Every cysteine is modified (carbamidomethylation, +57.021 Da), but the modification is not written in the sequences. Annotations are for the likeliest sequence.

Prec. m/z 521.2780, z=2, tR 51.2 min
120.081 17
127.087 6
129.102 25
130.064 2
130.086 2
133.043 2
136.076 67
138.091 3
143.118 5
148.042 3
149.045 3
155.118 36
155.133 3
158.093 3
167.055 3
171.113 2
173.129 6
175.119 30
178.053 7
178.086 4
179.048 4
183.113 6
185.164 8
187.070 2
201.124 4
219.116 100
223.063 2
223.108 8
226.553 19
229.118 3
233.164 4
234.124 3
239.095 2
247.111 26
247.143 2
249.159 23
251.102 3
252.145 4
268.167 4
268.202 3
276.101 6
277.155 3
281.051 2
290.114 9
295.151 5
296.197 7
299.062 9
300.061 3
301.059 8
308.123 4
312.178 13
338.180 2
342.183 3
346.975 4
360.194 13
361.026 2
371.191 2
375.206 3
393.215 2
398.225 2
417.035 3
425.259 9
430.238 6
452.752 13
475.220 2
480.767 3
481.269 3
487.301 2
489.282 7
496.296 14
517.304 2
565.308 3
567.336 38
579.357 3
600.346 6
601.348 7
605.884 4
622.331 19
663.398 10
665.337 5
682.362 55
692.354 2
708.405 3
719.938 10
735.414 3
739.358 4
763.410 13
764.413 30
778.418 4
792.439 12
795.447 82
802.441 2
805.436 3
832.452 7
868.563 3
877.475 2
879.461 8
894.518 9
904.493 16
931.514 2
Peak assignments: 175.119 y1; 312.178 y2; 425.259 y3; 496.296 y4; 567.336 y5; 682.362 y6; 795.447 y7; 398.225 y7(2+); 894.518 y8; 247.111 b2; 360.194 b3; 475.220 b4; 158.093 y1-17; 295.151 y2-17; 665.337 y6-17; 778.418 y7-17; 183.113 b2-64; 296.197 b3-64; 342.183 b3-18; 219.116 a2; 489.282 precursor-64(2+); 187.070 internal-DA; 201.124 internal-LD-28; 229.118 internal-LD; 371.191 internal-LDAA
Likeliest peptide: M[Oxidation]VLDAAIHR (confidence 0.99)
Chemical formula: C44H76N14O13S; Error: -2.2 ppm; Intensity explained: 45%; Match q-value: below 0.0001; Protein match: Flagellin (Ferpe_1849, H9UEF6); Protein positions: 303-311; Protein's organism: Fervidobacterium pennivorans; Neutral mass: 1040.541 Da; Specificity: one end was not made by the enzyme

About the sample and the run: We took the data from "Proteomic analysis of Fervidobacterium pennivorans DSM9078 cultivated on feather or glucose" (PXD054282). Origin (species): Fervidobacterium pennivorans DSM 9078. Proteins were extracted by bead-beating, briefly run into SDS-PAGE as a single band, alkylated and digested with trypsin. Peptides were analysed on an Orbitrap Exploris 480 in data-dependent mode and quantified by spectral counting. The sample: strain: DSM 9078; genome: CP003260. The protein sample was treated with trypsin for digestion. Spectra from Orbitrap Exploris 480.